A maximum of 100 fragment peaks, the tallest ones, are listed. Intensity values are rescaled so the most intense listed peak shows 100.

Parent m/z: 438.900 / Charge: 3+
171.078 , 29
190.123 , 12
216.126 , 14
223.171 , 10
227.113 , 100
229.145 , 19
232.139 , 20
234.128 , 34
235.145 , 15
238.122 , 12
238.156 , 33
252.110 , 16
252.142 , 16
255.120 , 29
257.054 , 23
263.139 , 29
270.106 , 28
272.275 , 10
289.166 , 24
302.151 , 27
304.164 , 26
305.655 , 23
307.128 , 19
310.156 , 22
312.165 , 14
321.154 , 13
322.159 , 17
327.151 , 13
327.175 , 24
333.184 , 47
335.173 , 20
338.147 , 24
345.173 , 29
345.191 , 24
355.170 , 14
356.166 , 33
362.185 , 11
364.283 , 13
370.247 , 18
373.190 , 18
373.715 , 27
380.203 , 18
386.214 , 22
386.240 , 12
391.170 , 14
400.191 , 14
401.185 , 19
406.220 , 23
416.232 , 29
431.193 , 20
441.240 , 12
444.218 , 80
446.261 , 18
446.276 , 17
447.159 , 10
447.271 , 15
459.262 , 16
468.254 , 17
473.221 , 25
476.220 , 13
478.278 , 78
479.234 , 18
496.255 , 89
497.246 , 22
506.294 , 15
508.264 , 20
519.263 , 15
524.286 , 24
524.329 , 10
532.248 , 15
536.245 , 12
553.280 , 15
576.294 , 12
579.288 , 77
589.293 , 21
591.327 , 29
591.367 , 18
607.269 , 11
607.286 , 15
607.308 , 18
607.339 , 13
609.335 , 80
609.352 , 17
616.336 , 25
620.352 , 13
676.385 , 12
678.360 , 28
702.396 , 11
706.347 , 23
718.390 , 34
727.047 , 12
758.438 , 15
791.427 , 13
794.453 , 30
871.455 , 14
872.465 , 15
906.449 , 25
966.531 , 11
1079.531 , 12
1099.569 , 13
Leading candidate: AESRYVLTGRY (70%)
Precursor neutral mass: 1313.678 Da
Peak annotations: 496.255 is y4 | 609.335 is y5 | 871.455 is y7 | 444.218 is b4 | 607.286 is b5 | 706.347 is b6 | 321.154 is y2-NH3 | 479.234 is y4-NH3 | 591.327 is y5-H2O | 270.106 is b3-H2O | 345.173 is b6-NH3^2+ | 579.288 is a5 | 678.360 is a6 | 872.465 is y7 isotope

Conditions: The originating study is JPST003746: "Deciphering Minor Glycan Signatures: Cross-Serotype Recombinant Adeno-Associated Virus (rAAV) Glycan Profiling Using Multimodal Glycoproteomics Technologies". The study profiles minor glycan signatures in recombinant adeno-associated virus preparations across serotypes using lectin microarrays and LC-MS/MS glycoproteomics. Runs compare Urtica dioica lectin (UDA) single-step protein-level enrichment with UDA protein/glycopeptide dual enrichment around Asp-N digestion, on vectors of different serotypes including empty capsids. Sample conditions: organism: adeno-associated virus (recombinant vector); strain: AAV serotype 9; material: purified recombinant AAV vector preparation. Enzyme used for proteolysis: Asp-N. Data acquired on timsTOF fleX MALDI-2.